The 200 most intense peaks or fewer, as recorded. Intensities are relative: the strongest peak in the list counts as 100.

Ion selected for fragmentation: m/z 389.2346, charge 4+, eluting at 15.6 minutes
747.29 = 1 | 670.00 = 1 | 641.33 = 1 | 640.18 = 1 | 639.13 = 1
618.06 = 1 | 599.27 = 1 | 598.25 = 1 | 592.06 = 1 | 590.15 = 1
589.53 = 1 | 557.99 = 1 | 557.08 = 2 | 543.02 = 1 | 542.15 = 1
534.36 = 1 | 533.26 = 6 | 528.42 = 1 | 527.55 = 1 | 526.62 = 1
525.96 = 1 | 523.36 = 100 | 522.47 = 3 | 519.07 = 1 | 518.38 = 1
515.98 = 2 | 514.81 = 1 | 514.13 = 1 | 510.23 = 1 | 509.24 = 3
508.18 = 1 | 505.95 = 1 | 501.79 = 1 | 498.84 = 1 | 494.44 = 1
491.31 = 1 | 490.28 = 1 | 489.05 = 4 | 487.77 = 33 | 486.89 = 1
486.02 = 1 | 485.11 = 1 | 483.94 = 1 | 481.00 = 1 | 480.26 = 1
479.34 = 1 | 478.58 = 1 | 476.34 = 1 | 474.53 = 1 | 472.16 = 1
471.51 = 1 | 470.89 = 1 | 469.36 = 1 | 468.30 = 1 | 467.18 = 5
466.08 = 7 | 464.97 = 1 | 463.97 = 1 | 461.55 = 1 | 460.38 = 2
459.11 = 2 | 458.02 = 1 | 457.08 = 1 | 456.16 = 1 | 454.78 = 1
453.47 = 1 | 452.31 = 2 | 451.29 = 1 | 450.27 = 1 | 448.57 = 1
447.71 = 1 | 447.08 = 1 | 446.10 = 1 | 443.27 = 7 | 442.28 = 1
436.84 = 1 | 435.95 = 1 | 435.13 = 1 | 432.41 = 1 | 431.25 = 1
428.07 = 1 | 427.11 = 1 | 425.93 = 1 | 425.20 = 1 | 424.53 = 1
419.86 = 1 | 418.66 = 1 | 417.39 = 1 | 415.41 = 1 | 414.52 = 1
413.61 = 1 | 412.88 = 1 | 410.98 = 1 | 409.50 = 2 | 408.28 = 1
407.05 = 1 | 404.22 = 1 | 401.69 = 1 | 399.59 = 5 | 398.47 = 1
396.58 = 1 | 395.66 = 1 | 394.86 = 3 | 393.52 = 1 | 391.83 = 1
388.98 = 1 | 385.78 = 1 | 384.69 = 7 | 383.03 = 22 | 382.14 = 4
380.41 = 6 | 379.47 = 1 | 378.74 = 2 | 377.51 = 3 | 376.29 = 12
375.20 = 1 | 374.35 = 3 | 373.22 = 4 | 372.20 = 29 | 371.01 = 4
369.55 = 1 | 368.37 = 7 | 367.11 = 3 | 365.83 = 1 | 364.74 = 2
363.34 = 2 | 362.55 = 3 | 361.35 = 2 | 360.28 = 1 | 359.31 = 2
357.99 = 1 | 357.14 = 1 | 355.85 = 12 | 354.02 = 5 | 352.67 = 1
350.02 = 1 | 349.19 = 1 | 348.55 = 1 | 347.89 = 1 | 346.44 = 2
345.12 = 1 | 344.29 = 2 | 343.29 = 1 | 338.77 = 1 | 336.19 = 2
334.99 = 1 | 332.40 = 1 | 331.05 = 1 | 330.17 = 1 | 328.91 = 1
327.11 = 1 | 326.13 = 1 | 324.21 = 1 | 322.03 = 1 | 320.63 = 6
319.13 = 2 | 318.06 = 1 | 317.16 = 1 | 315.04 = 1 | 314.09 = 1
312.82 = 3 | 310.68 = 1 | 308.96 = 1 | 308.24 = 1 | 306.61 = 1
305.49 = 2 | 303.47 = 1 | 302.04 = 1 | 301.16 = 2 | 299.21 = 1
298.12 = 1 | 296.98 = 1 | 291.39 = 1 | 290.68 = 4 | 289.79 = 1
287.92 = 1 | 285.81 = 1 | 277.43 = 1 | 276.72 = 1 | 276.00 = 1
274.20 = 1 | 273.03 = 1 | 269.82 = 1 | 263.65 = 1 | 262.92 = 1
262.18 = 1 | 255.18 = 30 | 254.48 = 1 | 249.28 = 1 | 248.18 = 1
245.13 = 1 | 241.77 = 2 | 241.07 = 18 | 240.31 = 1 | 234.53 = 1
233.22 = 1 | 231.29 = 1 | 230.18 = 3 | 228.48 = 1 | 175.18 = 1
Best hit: (tmt)-AAHAAREELK(tmt)
Confidence: confident
Lower-ranked matches: nothing close
Modifications: a TMT 6/10/11-plex tag on the N-terminus and a TMT 6/10/11-plex tag on K10; Calculated mass: 1552.9091 Da; Precursor error: +0.1 ppm; Cleavages seen: 7 of 9; Protein: Lamin-B2 (Lmnb2, P21619); Residues: 277-286
Fragment annotation: 255.18 b3^2, 301.16 b1, 344.29 a2, 355.85 b8^3, 372.20 b2, 373.22 b2 isotope, 376.29 y1, 452.31 y5^2, 487.77 y6^2, 509.24 b3, 510.23 b3 isotope, 523.36 y7^2, 533.26 b8^2

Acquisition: Derived from Mus musculus. The digest was prepared with trypsin. Tandem mass spectra were obtained by CID. Expect fragment mass errors of up to 0.5 m/z.